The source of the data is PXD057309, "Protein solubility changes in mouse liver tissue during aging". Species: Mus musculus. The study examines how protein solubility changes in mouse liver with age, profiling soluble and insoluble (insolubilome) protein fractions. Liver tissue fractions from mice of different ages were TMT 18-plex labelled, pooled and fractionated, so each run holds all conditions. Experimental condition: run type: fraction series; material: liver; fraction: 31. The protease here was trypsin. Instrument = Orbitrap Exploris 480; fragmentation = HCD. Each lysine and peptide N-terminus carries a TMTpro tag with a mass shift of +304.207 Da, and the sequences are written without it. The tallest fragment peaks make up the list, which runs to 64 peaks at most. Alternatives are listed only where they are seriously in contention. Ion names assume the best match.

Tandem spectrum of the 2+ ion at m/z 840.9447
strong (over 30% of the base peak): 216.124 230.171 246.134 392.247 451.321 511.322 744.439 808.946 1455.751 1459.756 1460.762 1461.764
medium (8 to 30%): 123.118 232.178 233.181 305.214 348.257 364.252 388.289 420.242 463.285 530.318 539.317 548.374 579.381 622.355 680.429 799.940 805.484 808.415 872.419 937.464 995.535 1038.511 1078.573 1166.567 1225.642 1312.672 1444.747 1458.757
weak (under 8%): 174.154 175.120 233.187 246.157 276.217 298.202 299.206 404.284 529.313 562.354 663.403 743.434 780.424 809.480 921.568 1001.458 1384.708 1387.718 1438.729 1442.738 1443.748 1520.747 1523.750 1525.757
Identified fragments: 451.32 y1; 579.38 y2; 680.43 y3; 809.48 y4; 995.54 y6; 392.25 b1; 539.32 b2; 872.42 b5; 1001.46 b6; 562.35 y2-NH3; 663.40 y3-NH3; 1078.57 y7-CH4SO; 1225.64 y8-CH4SO; 622.36 b3-CH4SO; 808.42 b5-CH4SO; 937.46 b6-CH4SO; 1038.51 b7-CH4SO; 1166.57 b8-CH4SO; 364.25 a1; 511.32 a2; 808.95 p-CH4SO²⁺; 305.21 tag ion
Candidate: SFM[+15.9949]GEETQK
Certainty: 0.99
Other candidates: none
PTMs: oxidation on M3
Chemical formula: C60[13C]14H119N13[15N]4O24S
Monoisotopic mass: 1679.8686 Da
Organism: Mus musculus
Order taken from the database: G4-E5